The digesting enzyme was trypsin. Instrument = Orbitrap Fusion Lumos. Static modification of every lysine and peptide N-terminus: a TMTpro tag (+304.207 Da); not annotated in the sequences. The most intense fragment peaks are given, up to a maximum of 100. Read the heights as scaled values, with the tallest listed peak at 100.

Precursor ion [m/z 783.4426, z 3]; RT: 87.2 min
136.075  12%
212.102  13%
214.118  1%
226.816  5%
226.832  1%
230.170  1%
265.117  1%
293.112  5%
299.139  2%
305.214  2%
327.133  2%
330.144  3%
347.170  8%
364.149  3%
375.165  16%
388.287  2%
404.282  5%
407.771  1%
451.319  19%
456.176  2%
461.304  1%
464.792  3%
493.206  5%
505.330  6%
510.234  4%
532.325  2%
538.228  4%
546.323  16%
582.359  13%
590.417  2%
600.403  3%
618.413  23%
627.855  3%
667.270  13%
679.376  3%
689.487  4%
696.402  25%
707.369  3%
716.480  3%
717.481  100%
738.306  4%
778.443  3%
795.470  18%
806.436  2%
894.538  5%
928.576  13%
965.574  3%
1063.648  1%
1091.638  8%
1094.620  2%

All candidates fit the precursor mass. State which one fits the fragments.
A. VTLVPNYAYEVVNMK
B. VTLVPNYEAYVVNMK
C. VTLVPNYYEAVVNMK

Chosen: C (VTLVPNYYEAVVNMK). Matched fragment ions of the b and y series: 11 for A, 11 for B and 13 for C.

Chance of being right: 99%
Peak annotations: b4 717.481 | y3 696.402 | b3 618.413 | y1 451.319 | y4 795.470 | internal PNY 375.165 | y2 582.359 | internal PN 212.102 | b6 928.576 | internal PNYYE 667.270 | imm(Y) 136.075 | b7 1091.638 | b2 505.330 | b1 404.282 | y5 894.538 | internal YE 293.112 | internal PNYY 538.228 | internal PNYYEA 738.306 | a4 689.487 | internal YEA 364.149 | y6 965.574 | y4-NH3 778.443 | y3-NH3 679.376 | b3-H2O 600.403 | intact tag 305.214 | internal YY-CO 299.139 | internal YYE 456.176 | a3 590.417 | y7 1094.620 | internal YY 327.133 | internal YE-CO 265.117 | a7 1063.648 | internal VN 214.118